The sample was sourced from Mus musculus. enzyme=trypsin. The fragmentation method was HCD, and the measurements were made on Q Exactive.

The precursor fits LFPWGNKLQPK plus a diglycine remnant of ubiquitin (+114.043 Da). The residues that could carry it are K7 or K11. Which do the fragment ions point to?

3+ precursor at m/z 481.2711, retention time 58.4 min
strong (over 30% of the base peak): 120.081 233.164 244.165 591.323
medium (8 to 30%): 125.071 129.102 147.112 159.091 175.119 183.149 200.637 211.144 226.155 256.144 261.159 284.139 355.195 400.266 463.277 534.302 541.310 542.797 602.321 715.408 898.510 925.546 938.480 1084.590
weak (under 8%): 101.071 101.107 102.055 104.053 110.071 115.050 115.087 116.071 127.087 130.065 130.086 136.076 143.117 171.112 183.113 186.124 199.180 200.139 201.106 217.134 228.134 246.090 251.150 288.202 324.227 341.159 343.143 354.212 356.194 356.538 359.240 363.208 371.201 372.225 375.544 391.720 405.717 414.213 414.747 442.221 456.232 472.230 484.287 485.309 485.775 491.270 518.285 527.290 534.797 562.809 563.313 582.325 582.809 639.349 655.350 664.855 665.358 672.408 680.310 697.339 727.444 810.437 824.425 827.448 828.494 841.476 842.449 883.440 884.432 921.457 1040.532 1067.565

The modification lies on K7, hence LFPWGNK[GG]LQPK. Looking at y1 at 147.112, y2 at 244.165 and y4 at 485.309, the match is with K7, not with K11.

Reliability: confident, 99%
Peak annotations:
101.071  imm(Q)
101.107  imm(K)
120.081  imm(F)
129.102  y1-H2O
130.086  y1-NH3
147.112  y1
159.091  imm(W)
226.155  y2-H2O
233.164  a2
244.165  y2
256.144  int(PW-CO)
261.159  b2
284.139  int(PW)
341.159  int(PWG)
354.212  y3-H2O
355.195  y3-NH3
372.225  y3
484.287  int(K[GG]LQ)
485.309  y4
527.290  int(GNK[GG]L)
542.797  y8²⁺
582.809  y9-NH3²⁺
591.323  y9²⁺
639.349  b10-H2O²⁺
664.855  y10²⁺
697.339  b6-H2O
727.444  y5
841.476  y6
898.510  y7
1067.565  y8-NH3
1084.590  y8